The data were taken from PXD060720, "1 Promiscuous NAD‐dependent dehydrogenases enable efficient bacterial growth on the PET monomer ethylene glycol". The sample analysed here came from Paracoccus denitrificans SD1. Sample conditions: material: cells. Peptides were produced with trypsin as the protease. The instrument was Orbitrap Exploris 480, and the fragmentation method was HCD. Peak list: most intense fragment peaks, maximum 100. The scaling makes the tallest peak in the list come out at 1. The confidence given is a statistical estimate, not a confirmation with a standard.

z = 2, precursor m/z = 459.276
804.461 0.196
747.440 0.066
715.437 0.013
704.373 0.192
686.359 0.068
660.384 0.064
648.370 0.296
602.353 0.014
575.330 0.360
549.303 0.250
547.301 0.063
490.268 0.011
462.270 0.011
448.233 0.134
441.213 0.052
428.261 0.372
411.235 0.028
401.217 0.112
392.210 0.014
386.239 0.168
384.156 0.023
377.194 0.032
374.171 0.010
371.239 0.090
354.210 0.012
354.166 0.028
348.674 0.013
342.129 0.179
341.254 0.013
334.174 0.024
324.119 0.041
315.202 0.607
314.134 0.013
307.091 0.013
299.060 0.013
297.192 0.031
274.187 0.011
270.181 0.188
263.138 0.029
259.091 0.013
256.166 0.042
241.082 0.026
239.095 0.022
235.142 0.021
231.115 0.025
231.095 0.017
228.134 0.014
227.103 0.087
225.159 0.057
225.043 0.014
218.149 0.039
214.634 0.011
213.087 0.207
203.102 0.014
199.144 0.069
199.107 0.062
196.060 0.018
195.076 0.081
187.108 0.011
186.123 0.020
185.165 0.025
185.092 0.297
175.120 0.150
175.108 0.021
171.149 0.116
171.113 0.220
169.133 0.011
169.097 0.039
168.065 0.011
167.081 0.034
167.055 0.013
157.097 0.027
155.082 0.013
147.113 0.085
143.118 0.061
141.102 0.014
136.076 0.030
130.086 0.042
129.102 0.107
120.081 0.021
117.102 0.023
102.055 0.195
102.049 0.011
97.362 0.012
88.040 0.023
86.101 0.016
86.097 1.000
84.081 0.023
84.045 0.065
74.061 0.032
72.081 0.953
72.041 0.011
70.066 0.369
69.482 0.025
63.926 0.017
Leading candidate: LGVVYAPAK
Probability: 99%
Modified residues: none; Chemical formula: C44H72N10O11; Bond coverage: 8 of 8; Precursor neutral mass: 916.537 Da
Matched peaks:
imm. P: 70.066
imm. V: 72.081
imm. K-NH3: 84.081
imm. L/I: 86.097
y1-H2O: 129.102
y1-NH3: 130.086
imm. Y: 136.076
int. AP-CO: 141.102
a2: 143.118
y1: 147.113
int. GV: 157.097
int. AP: 169.097
b2: 171.113
int. VV-CO: 171.149
int. VV: 199.144
y2: 218.149
int. VY-CO: 235.142
int. GVV: 256.166
int. VY: 263.138
b3: 270.181
y3-H2O: 297.192
y3: 315.202
int. VYA: 334.174
y4: 386.239
y5: 549.303
y6: 648.370
y7: 747.440
y8: 804.461
Another precursor seems to contribute: DPEFGPVR [z=2] - y1 175.120, b2 213.087, y2 274.187, b3 342.129, y3 371.239, y4 428.261, y5 575.330, y6 704.373